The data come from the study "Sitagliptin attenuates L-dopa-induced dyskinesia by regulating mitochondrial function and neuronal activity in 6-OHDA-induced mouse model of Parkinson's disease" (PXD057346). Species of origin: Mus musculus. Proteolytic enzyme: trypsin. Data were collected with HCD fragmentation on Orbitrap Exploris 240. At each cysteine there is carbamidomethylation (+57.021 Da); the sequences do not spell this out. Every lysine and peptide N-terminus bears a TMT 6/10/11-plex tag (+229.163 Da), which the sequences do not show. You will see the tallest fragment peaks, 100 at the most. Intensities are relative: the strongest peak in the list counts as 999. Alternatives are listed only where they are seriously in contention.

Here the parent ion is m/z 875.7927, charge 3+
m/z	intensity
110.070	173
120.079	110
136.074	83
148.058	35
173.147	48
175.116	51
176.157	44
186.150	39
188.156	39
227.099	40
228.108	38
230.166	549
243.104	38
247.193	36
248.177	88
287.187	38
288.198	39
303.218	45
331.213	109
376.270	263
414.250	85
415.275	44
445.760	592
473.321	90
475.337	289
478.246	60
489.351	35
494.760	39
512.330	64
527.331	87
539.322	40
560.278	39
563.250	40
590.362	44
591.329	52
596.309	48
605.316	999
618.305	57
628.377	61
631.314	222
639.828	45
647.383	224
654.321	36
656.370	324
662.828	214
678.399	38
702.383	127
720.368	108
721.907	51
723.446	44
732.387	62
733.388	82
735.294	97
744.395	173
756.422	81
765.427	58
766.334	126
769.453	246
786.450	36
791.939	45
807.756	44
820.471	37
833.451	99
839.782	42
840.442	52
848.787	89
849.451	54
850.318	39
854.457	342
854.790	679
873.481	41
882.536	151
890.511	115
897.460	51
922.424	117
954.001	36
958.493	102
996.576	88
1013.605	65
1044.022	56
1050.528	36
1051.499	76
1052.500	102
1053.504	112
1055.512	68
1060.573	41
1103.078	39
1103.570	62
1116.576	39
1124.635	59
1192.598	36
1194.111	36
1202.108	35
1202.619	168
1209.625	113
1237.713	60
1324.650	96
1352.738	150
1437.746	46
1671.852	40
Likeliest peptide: TM[Oxidation]LELLNQLDGFDSRGDVK
Reliability: almost certain
Mods: oxidation on M2
Chemical formula: C108[13C]8H191N27[15N]2O37S
Monoisotopic mass: 2624.3885 Da
Error: -12.3 ppm
Protein: 26S proteasome regulatory subunit 4 (Psmc1, P62192)
Protein positions: 308-326
Species: Mus musculus
Annotated peaks: 605.316 y9++, 854.790 prec-CH4SO+++ 13C, 445.760 y6++, 230.166 cleaved tag, 854.457 prec-CH4SO+++, 656.370 b4-CH4SO, 475.337 y2, 376.270 y1, 769.453 b5-CH4SO, 647.383 y4, 662.828 y10++, 882.536 b6-CH4SO, 1352.738 b10-CH4SO, 890.511 y6, 1209.625 y9, 120.079 imm. F, 331.213 b1, 720.368 b4, 833.451 b5, 1324.650 y10, 996.576 b7-CH4SO, 527.331 b3-CH4SO, 414.250 b2-CH4SO, 478.246 b2, 1237.713 b9-CH4SO, 1124.635 b8-CH4SO, 591.329 b3, 596.309 y9-H2O++, 303.218 a1, 590.362 y3, 1060.573 b7, 873.481 y6-NH3, 1671.852 b13-CH4SO, 494.760 y7-NH3++, 654.321 y10-NH3++, 1192.598 y9-NH3, 786.450 y5-NH3